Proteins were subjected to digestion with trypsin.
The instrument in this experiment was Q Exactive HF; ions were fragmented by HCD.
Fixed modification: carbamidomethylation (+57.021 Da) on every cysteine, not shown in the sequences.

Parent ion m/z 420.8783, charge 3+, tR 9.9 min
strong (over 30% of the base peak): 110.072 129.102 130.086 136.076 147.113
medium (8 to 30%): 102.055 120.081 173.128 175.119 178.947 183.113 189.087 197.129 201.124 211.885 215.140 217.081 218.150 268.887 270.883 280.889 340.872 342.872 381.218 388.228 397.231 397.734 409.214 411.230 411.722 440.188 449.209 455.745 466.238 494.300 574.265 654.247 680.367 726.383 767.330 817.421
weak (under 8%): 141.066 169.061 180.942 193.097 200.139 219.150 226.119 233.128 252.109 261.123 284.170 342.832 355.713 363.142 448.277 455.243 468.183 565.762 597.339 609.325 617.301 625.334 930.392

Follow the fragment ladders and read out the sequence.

The neutral mass calculated from the precursor m/z 420.8783 and charge 3+ is 1259.613 Da.

Series: y; read from: C-terminus; start: water plus a proton (19.018):
y1 147.113: +128.095 = K
y2 218.150: +71.037 = A
y3 381.218: +163.068 = Y
y4 494.300: +113.082 = L/I
y5 609.325: +115.025 = D
y6 680.367: +71.042 = A
y7 817.421: +137.054 = H
How far from the last y ion to MH+? 443.20 = a gap of unknown composition

Reading from the N-terminal end, the b series starts at a proton (1.007):
b2 201.124: +200.117 = maybe L/I + S, or T + V; order not shown
b(n) 767.330: +566.206 = a gap of unknown composition

b 201.124 plus y 817.421 differs from the neutral mass plus two protons by 243.08 = maybe D + Q, or E + N, or G + W; order not shown

Partial sequence: <200.117><243.08>HADLYAK. Read L as L or I.

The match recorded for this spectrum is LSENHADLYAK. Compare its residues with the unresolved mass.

LS accounts for the 200.117 gap (calc. 200.116).
EN accounts for the 243.08 gap (calc. 243.086).
Total: 1259.615 Da calculated, 1259.613 Da from the precursor.

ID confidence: very high, 99%
Peak assignments:
- imm. E, 102.06
- imm. H, 110.07
- y1-H2O, 129.10
- y1-NH3, 130.09
- imm. Y, 136.08
- y1, 147.11
- a2, 173.13
- b2-H2O, 183.11
- internal SE-CO, 189.09
- y2-H2O, 200.14
- b2, 201.12
- internal SE, 217.08
- y2, 218.15
- internal NH, 252.11
- y3, 381.22
- y7²⁺, 409.21
- y8²⁺, 466.24
- internal SENH, 468.18
- y4, 494.30
- y10-NH3²⁺, 565.76
- y10²⁺, 574.27
- y5, 609.33
- y6, 680.37
- b7, 767.33
- y7, 817.42